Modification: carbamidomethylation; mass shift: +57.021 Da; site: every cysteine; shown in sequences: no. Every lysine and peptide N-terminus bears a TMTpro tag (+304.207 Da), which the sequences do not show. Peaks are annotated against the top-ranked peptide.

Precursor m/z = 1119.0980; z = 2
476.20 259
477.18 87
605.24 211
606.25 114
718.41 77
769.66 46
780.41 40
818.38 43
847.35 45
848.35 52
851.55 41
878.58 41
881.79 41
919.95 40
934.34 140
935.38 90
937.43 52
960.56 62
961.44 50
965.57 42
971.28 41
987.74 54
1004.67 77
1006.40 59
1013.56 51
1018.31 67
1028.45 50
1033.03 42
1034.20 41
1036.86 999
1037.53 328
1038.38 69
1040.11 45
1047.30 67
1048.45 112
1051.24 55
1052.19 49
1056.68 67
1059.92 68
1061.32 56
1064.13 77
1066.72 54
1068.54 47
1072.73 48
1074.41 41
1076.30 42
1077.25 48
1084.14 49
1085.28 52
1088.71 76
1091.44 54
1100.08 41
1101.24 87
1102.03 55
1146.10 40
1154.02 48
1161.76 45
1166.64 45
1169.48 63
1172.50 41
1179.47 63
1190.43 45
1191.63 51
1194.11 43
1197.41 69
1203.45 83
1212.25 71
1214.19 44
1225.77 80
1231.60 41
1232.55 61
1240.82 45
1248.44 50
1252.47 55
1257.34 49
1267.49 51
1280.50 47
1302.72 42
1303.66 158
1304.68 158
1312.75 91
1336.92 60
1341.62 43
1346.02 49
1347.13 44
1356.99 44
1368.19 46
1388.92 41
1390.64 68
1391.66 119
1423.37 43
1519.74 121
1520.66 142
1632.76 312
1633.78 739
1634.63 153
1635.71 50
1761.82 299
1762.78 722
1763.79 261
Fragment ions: 1632.76 (b12), 1761.82 (b13), 476.20 (y4), 605.24 (y5), 1304.68 (b9+i), 1303.66 (b9), 1520.66 (b11+i), 934.34 (y8), 1519.74 (b11), 935.38 (y8+i), 477.18 (y4+i), 718.41 (y6), 960.56 (b6), 1172.50 (b8-H2O)
Proposed peptide: EVLNSITELSEIEPNVF
Assignment confidence: almost certain, 99%
Next best: nothing close
Modified residues: only the fixed ones | Chemical formula: C94[13C]7H162N20[15N]2O34 | Error: +0.7 ppm | Matched intensity: 22% | Backbone bonds with an ion: 5 of 16 | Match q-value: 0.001 | Protein match: Golgi-specific brefeldin A-resistance guanine nucleotide exchange factor 1 (GBF1, Q92538) | Organism: Homo sapiens | Peptide ends: one end was not made by the enzyme | Order taken from the database: E1-I6, T7-L9, S10-E11, P14-F17

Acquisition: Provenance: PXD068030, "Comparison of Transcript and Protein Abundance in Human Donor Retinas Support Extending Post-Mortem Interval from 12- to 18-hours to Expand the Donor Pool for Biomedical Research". Taxonomy: Homo sapiens. The sample: material: retina (macular punch inferior to fovea); mixed in multiplex: post-mortem interval 12 h and 18 h, 7 donors; fraction: high pH fraction 24% acetonitrile. The protein sample was treated with trypsin for digestion. Acquisition details: instrument Orbitrap Eclipse, fragmentation CID. Fragment tolerance: 0.5 m/z.